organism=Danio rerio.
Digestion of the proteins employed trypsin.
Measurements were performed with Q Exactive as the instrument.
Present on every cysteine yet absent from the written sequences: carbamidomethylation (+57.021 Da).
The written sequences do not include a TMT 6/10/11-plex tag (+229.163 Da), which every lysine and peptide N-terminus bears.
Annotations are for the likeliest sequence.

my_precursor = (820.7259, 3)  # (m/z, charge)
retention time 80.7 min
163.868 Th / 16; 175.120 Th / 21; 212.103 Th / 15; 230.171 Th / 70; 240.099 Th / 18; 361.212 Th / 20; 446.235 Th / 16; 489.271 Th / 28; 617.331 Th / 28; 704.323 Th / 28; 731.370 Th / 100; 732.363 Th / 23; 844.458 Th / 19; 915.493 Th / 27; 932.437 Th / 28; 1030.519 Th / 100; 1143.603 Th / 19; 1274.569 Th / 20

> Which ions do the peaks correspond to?
ion	m/z
y1	175.12
y4	446.24
y6	704.32
y8	932.44
b1	361.21
b2	489.27
b3	617.33
b4	731.37
b5	844.46
b6	915.49
b7	1030.52
b8	1143.60
whole tag	230.17

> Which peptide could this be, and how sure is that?
MQQNIADLEQQLDEEEAAR (probable, 90%)

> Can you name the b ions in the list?
b1, b2, b3, b4, b5, b6, b7 and b8.

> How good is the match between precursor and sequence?
Compared with the calculated m/z (820.7340), the error amounts to -9.8 ppm.